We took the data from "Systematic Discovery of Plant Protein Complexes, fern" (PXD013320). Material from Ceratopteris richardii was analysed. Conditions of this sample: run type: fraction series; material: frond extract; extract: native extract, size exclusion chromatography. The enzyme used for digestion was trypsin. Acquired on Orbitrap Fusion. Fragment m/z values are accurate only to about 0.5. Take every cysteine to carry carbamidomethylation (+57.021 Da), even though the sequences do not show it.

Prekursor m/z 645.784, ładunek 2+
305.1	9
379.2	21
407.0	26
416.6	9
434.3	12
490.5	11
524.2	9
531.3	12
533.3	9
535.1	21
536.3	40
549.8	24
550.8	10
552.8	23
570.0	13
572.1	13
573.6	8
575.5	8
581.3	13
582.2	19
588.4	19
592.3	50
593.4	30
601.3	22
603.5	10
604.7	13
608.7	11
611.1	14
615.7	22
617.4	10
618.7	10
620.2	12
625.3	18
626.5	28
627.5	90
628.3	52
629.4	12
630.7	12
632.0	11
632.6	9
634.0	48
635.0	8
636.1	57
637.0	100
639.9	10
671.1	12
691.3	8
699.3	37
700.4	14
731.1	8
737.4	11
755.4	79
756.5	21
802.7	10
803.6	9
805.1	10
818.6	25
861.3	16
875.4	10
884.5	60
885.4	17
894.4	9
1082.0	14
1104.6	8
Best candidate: DAGYEYGTTTGR, 99%
PTMs: none | Explained intensity: 40% | Bond coverage: 7 of 11 | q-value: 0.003 | Protein match: Adenylosuccinate synthetase, chloroplastic (PURA, A0A8T2QQL3) | Protein positions: 365-376 | Order taken from the database: G7-T8, T9-R12
Peak annotations:
* 379.2 = a4
* 407.0 = b4
* 434.3 = y4
* 524.2 = y9^2
* 536.3 = b5
* 552.8 = y10^2
* 588.4 = y11^2
* 592.3 = y6
* 637.0 = precursor-H2O^2
* 699.3 = b6
* 700.4 = b6+i
* 737.4 = y7-H2O
* 755.4 = y7
* 756.5 = y7+i
* 884.5 = y8
* 885.4 = y8+i
* 1104.6 = y10